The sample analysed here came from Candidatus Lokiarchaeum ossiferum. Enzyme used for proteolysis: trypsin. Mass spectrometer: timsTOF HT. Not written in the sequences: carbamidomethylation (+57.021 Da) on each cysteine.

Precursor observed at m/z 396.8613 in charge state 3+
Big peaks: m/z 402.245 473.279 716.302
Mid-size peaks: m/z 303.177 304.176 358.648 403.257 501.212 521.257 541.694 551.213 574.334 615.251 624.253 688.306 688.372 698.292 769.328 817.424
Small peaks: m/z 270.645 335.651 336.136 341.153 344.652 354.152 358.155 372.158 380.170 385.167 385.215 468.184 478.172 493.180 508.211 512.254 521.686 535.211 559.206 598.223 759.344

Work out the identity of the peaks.
303.177 -> y2 +QR | 402.245 -> y3 +V | 473.279 -> y4 +A | 574.334 -> y5 +T | 688.372 -> y6 +N | 817.424 -> y7 +E | 521.257 -> y9 2+ +SH | 501.212 -> b4 | 615.251 -> b5 +N | 716.302 -> b6 +T | 358.648 -> b6 2+ | 385.215 -> y3-NH3 | 512.254 -> y9-H2O 2+ | 354.152 -> b3-H2O | 598.223 -> b5-NH3 | 698.292 -> b6-H2O | 769.328 -> b7-H2O | 385.167 -> b7-H2O 2+ | 688.306 -> a6 | 468.184 -> internal SHEN

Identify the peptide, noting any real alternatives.
FSHENTAVQR
Confidence: 99%

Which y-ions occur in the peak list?
y2, y3, y4, y5, y6, y7 and y9.

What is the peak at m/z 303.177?
It is y2 at m/z 303.177: the last 2 residues (QR), charge 1+.